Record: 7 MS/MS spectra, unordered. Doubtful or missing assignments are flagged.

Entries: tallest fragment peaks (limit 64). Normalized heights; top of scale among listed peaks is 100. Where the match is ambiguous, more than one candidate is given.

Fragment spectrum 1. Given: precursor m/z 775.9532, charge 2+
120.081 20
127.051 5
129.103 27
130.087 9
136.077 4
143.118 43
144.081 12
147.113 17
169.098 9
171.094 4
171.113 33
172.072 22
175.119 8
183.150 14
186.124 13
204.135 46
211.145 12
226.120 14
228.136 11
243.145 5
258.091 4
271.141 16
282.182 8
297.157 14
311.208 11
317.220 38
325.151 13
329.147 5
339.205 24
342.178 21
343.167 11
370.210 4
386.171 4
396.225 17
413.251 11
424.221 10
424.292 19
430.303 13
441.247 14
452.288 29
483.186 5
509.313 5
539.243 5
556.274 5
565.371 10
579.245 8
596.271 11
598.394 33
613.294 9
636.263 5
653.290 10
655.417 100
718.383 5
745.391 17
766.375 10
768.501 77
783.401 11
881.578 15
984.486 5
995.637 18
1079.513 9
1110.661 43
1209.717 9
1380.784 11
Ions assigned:
- y1 +K, 147.11
- y2 +G, 204.14
- y3 +I, 317.22
- y4 +L, 430.30
- y6 +PA, 598.39
- y7 +G, 655.42
- y8 +I, 768.50
- y9 +I, 881.58
- y10 +N, 995.64
- y11 +N(+0.98), 1110.66
- y12 +V, 1209.72
- y14 +GN, 1380.78
- b2 +AV, 171.11
- b3 +G, 228.14
- b4 +N, 342.18
- b5 +V, 441.25
- b6 +N(+0.98), 556.27
- b8 +NI, 783.40
- y1-H2O, 129.10
- y1-NH3, 130.09
- y2-H2O, 186.12
- b4-NH3, 325.15
- b5-NH3, 424.22
- b6-NH3, 539.24
- b7-NH3, 653.29
- b8-NH3, 766.38
- a2, 143.12
- a5, 413.25
- internal PA, 169.10
- internal GN, 172.07
- internal GPA, 226.12
- internal VGN, 271.14
- internal PAL, 282.18
- internal NVN(+0.98), 329.15
- internal IGPA, 339.21
- internal VGNV, 370.21
- internal GNVN(+0.98), 386.17
- internal PALIG, 452.29
Match: AVGNVN(+0.98)NIIGPALIGK
Estimated confidence: 99%

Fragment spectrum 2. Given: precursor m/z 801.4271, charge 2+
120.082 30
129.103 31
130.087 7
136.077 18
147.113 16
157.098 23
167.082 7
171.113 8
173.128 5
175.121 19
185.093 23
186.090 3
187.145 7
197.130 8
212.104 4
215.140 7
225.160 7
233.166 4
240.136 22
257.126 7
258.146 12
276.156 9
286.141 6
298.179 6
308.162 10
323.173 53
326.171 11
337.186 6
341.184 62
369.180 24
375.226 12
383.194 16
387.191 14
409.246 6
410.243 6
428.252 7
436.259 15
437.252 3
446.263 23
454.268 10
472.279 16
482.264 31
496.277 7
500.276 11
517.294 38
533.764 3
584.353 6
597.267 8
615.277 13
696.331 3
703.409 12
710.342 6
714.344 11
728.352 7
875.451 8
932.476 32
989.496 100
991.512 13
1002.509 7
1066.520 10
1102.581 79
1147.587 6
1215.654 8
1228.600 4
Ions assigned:
- y1 +K, 147.11
- y2 +E, 276.16
- y3 +V, 375.23
- y4 +A, 446.26
- y5 +A, 517.29
- y7 +SV, 703.41
- y9 +GD, 875.45
- y10 +G, 932.48
- y11 +G, 989.50
- y12 +I, 1102.58
- y13 +I, 1215.65
- b2 +(+27.99)-GV, 185.09
- b3 +T, 286.14
- b4 +T, 387.19
- b5 +I, 500.28
- y1-H2O, 129.10
- y1-NH3, 130.09
- y4-H2O, 428.25
- b2-H2O, 167.08
- b4-H2O, 369.18
- b5-H2O, 482.26
- a2, 157.10
- a3, 258.15
- a5, 472.28
- internal IG, 171.11
- internal TI-CO, 187.15
- internal TI-H2O, 197.13
- internal TI, 215.14
Match: (+27.99)-GVTTIIGGGDSVAAVEK
Estimated confidence: 60%
Also possible: GVTT(+27.99)IIGGGDSVAAVEK (confidence 15%); GVT(+27.99)TIIGGGDSVAAVEK (confidence 10%)
The site of the modification is ambiguous.

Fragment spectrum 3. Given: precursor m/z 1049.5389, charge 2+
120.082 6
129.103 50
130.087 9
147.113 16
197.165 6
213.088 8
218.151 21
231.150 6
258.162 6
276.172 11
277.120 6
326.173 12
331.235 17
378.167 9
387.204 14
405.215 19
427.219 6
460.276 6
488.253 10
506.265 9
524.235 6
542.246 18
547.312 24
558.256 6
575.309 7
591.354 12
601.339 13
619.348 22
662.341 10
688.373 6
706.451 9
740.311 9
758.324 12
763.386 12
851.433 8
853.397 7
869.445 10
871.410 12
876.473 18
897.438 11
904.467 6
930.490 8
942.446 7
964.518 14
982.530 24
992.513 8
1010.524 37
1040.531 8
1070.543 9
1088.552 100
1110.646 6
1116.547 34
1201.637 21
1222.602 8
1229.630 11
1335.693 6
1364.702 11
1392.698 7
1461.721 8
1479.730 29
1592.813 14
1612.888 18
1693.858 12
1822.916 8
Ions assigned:
- y1 +K, 147.11
- y2 +A, 218.15
- y3 +L, 331.24
- y4 +E, 460.28
- y5 +S, 547.31
- y6 +D, 662.34
- y7 +T, 763.39
- y8 +L, 876.47
- y10 +PD, 1088.55
- y11 +L, 1201.64
- y12 +Y, 1364.70
- y13 +S(+27.99), 1479.73
- y14 +L, 1592.81
- y15 +T, 1693.86
- y16 +E, 1822.92
- b2 +KF, 276.17
- b3 +E, 405.22
- b4 +T, 506.27
- b5 +L, 619.35
- b7 +S(+27.99)Y, 897.44
- b8 +L, 1010.52
- b10 +PD, 1222.60
- b11 +L, 1335.69
- y1-H2O, 129.10
- y1-NH3, 130.09
- y10-H2O, 1070.54
- y13-H2O, 1461.72
- b2-H2O, 258.16
- b3-H2O, 387.20
- b4-H2O, 488.25
- b5-H2O, 601.34
- b8-H2O, 992.51
- a5, 591.35
- a7, 869.45
- a8, 982.53
- precursor-H2O 2+, 1040.53
- internal PD, 213.09
- internal FE, 277.12
- internal LPD, 326.17
- internal FET, 378.17
- internal PDLT, 427.22
- internal PDLTD, 542.25
- imm F, 120.08
Match: KFETLS(+27.99)YLPDLTDSELAK
Estimated confidence: 30%

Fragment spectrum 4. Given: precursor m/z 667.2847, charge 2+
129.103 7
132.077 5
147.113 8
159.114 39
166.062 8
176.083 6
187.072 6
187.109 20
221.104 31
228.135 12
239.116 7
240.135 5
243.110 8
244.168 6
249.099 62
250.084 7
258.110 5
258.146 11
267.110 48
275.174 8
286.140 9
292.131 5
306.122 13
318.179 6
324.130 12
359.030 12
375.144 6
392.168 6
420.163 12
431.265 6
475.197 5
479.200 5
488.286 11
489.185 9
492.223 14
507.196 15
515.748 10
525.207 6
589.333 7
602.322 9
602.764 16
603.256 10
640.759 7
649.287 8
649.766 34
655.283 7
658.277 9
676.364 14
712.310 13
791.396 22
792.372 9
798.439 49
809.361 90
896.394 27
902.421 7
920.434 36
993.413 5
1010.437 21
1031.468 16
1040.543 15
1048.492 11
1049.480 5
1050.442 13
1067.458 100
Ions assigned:
- y4, 492.22
- y5 +Y, 655.28
- y6 +G, 712.31
- y7 +P, 809.36
- y8 +S, 896.39
- y9 +N, 1010.44
- y10 +G, 1067.46
- y11 2+ +H, 602.76
- b2 +EH, 267.11
- b3 +G, 324.13
- b5 +NS, 525.21
- y4-NH3, 475.20
- y9-NH3, 993.41
- b2-H2O, 249.10
- b3-H2O, 306.12
- b4-H2O, 420.16
- b5-H2O, 507.20
- a2, 239.12
- precursor-H2O 2+, 658.28
Match: EHGNSPGYYD(-18.01)GR
Estimated confidence: 85%

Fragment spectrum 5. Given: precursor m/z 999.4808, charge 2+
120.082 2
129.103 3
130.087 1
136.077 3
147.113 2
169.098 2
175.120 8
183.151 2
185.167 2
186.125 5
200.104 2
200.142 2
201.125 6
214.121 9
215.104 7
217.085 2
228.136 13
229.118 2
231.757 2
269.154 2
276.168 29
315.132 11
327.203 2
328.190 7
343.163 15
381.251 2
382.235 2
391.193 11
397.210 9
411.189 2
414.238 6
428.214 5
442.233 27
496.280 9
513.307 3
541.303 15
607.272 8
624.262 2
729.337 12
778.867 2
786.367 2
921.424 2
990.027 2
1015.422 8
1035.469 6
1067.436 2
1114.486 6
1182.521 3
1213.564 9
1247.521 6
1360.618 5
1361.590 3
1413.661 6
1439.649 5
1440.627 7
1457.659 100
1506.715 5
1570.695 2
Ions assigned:
- y1 +R, 175.12
- y2 +T, 276.17
- y3 +D, 391.19
- y5 +TD, 607.27
- y8 +SNI, 921.42
- y9 +N, 1035.47
- y11 +DD(-18.01), 1247.52
- y11 2+, 624.26
- y12 +L, 1360.62
- y13 +P, 1457.66
- y13 2+, 729.34
- y14 2+ +V, 778.87
- b2 +VD, 215.10
- b3 +L, 328.19
- b4 +N, 442.23
- b5 +V, 541.30
- y10-H2O, 1114.49
- y13-H2O, 1439.65
- y13-NH3, 1440.63
- a4, 414.24
- a5, 513.31
- internal NV-CO, 186.13
- internal LN-CO, 200.14
- internal DL-CO, 201.13
- internal NV, 214.12
- internal TD, 217.09
- internal LN, 228.14
- internal DL, 229.12
- internal LNV, 327.20
- internal DLN, 343.16
Match: VDLNVPLDD(-18.01)NSNITDDTR
Estimated confidence: 60%
Also possible: VDLNVPLD(-18.01)DNSNITDDTR (confidence 30%)
The site of the modification is ambiguous.

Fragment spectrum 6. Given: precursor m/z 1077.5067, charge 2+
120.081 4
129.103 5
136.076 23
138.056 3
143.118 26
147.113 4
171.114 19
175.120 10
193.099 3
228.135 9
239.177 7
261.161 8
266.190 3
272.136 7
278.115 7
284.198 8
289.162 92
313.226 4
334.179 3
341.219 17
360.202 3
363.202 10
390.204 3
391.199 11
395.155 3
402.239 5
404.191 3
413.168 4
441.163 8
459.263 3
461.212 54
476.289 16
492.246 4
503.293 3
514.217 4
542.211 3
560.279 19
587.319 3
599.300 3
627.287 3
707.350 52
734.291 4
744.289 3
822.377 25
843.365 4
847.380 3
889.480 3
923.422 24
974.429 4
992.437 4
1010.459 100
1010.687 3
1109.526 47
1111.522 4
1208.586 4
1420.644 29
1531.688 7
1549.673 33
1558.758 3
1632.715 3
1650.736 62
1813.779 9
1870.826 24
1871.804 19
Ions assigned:
- y1 +R, 175.12
- y2 +N, 289.16
- y3 +D, 404.19
- y4 +G, 461.21
- y5 +V, 560.28
- y6 +F, 707.35
- y7 +D, 822.38
- y8 +T, 923.42
- y9 +S, 1010.46
- y10 +V, 1109.53
- y11 +V, 1208.59
- y13 +D(-18.01)D, 1420.64
- y14 +E, 1549.67
- y15 +T, 1650.74
- y16 +Y, 1813.78
- y17 +G, 1870.83
- y18 2+ +L, 992.44
- b2 +GI, 171.11
- b3 +L, 284.20
- b4 +G, 341.22
- y2-NH3, 272.14
- y14-H2O, 1531.69
- y15-H2O, 1632.72
- b3-H2O, 266.19
- b6-H2O, 587.32
- a2, 143.12
- a4, 313.23
- internal LGY, 334.18
- internal ED(-18.01)DV, 441.16
- imm F, 120.08
- imm Y, 136.08
Match: GILGYTED(-18.01)DVVSTDFVGDNR
Estimated confidence: 45%
Also possible: GILGYTEDD(-18.01)VVSTDFVGDNR (confidence 45%)
The site of the modification is ambiguous.

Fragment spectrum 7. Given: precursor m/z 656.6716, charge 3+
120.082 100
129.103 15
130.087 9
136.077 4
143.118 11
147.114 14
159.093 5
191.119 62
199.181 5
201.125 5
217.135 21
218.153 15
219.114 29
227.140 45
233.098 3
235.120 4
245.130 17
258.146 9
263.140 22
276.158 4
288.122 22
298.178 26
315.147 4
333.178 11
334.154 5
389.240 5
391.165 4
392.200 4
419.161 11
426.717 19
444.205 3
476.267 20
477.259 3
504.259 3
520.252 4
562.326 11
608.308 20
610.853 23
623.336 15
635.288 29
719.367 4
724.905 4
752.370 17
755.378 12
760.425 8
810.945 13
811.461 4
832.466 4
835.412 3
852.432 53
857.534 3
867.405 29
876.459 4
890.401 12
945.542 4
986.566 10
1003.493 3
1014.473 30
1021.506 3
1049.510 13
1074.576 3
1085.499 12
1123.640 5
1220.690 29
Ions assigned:
- y1 +K, 147.11
- y2 +A, 218.15
- y3 +N(+0.98), 333.18
- y5 +FQ, 608.31
- y6 +F, 755.38
- y7 +P, 852.43
- y7 2+, 426.72
- b4, 504.26
- b7 +QEE, 890.40
- b8 +I, 1003.49
- y1-H2O, 129.10
- y1-NH3, 130.09
- y2-NH3, 201.13
- y4-NH3, 444.21
- y7-NH3, 835.41
- a2, 143.12
- a4, 476.27
- internal FQN(+0.98), 391.17
- internal PFF, 392.20
- internal PFFQN(+0.98), 635.29
- imm F, 120.08
- imm W, 159.09
Match: GIFWQEEIIPFFQN(+0.98)AK
Estimated confidence: 99%

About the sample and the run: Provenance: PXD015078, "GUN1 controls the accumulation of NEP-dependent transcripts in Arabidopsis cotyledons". Species of origin: Arabidopsis thaliana. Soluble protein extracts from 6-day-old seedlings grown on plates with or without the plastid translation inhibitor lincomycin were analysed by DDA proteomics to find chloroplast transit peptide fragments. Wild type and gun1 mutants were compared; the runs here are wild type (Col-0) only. Digestion protease: trypsin. Instrument used: Q Exactive.